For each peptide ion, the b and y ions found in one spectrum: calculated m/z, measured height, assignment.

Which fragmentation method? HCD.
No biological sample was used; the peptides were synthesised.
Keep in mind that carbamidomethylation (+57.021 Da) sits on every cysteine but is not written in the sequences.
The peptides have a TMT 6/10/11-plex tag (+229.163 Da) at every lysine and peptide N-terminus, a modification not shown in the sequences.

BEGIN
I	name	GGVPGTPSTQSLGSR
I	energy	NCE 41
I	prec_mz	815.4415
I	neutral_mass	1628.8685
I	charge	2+
#Product m/z  Rel. Int.  ion
175.119  20  y1
262.151  3  y2
287.192  17  b1
319.172  7  y3
344.213  100  b2
432.257  7  y4
443.282  78  b3
466.743  1  y9 2+
519.289  9  y5
540.334  1  b4
597.356  15  b5
647.347  7  y6
698.403  34  b6
748.395  4  y7
835.427  5  y8
882.488  4  b8
932.480  26  y9
983.536  3  b9
1033.527  2  y10
1090.549  8  y11
1111.594  2  b10
1187.601  51  y12
1198.627  1  b11
1286.670  1  y13
1343.691  3  y14
END

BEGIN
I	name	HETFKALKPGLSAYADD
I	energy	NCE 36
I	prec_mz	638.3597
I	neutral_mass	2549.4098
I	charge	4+
#Product m/z  Rel. Int.  ion
134.045  36  y1
249.072  49  y2
299.163  3  b3 2+
320.109  6  y3
367.887  6  b5 3+
391.566  5  b6 3+
548.346  89  b8 3+
551.326  8  b5 2+
586.845  6  b6 2+
597.319  6  b3
599.705  12  b10 3+
637.399  34  b11 3+
643.387  12  b7 2+
666.410  92  b12 3+
690.089  100  b13 3+
744.443  51  b14 3+
768.122  12  b15 3+
806.465  14  b16 3+
822.016  11  b8 2+
1034.630  4  b13 2+
END

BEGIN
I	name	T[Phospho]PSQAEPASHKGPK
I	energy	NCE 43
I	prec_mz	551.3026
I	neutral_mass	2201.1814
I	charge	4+
#Product m/z  Rel. Int.  ion
342.227  9  y5 3+
371.238  6  y6 3+
376.276  45  y1
411.184  40  b1
427.268  11  y8 3+
444.308  34  y4 2+
473.328  22  y2
512.837  26  y5 2+
530.350  49  y3
556.353  40  y6 2+
591.872  22  y7 2+
640.398  100  y8 2+
723.328  17  b4
794.365  16  b5
923.407  6  b6
END